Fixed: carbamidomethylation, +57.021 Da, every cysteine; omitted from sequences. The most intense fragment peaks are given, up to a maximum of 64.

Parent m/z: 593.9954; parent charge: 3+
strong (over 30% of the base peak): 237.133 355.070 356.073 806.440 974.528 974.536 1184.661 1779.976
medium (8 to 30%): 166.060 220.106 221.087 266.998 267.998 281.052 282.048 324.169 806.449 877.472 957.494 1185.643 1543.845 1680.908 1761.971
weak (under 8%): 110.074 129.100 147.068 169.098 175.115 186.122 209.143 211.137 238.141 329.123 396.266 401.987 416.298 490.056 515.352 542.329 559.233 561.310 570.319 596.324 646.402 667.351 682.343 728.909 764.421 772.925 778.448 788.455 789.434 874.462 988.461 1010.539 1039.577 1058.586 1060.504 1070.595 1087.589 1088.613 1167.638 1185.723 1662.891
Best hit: VHSSGKPIPACMVLKR (99%)
Mods: only the fixed ones
Molecular formula: C77H134N24O20S2
Monoisotopic mass: 1778.9648 Da
Precursor mass error: -0.2 ppm
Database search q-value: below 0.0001
Organism: Sus scrofa
Residues whose order the peaks leave open: S4-K6, P7-I8, M12-V13, L14-R16
Fragment ions: [(169.098, "internal-PA"), (186.122, "internal-GK"), (209.143, "a2"), (237.133, "b2"), (324.169, "b3"), (416.298, "y3"), (559.233, "internal-PACMV"), (596.324, "b6"), (646.402, "y5"), (728.909, "y13²⁺"), (788.455, "b8-H2O"), (789.434, "b8-NH3"), (806.440, "y6"), (806.449, "b8"), (877.472, "y7"), (957.494, "y8-NH3"), (974.528, "y8"), (974.536, "b10"), (1070.595, "y9-NH3"), (1167.638, "y10-NH3"), (1184.661, "y10"), (1543.845, "y14"), (1662.891, "y15-H2O"), (1680.908, "y15"), (1779.976, "precursor")]

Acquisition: Species sampled: Sus scrofa domesticus. Sample details: material: spermatozoa. Protease: trypsin. The mass spectrometer was TripleTOF 5600.